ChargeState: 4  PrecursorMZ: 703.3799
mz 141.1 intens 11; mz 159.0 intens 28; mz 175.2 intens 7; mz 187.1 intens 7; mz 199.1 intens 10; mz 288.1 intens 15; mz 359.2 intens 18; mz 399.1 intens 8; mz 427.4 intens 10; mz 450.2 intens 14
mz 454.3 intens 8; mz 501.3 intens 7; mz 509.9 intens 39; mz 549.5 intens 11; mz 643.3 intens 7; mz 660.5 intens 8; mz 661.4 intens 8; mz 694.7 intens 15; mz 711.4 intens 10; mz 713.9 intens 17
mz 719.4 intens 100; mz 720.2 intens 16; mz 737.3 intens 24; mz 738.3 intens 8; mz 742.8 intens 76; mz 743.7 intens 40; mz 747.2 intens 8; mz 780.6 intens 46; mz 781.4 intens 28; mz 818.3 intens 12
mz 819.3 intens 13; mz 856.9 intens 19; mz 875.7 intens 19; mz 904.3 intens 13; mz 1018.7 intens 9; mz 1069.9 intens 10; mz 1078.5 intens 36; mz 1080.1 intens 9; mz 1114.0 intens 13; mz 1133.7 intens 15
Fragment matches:
m/z 159.0: immonium W
m/z 175.2: y1
m/z 187.1: b2
m/z 359.2: b4
m/z 450.2: y3
m/z 454.3: b5-18
m/z 509.9: y9^2+
m/z 549.5: y4
m/z 660.5: y11^2+
m/z 719.4: y6
m/z 720.2: y6 iso1
m/z 742.8: y20^3+
m/z 780.6: y21^3+
m/z 818.3: y14^2+ or y22^3+
m/z 875.7: y24^3+
m/z 904.3: y8
m/z 1018.7: y9
m/z 1078.5: y19^2+
m/z 1114.0: y20^2+
m/z 1133.7: y10
Candidate: ADGDLLAPGRPLTLTWDNGQGLVFKR (confidence 0.99)
Elemental formula: C126H200N36O37
Theoretical neutral mass: 2809.4875 Da
Intensity explained: 64%
Bond coverage: 13 of 25
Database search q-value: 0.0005
Measured neutral mass: 2809.490 Da
Order taken from the database: A1-D2, G3-D4, P8-T15, G19-Q20, G21-L22, F24-K25

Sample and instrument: The sample was obtained from Methylorubrum extorquens PA1. Sample conditions: strain: PA1; material: bacterial cells. Digest: trypsin. The instrument in this experiment was Orbitrap Fusion; ions were fragmented by HCD. Low-resolution MS/MS; allow 0.5 m/z on fragment masses.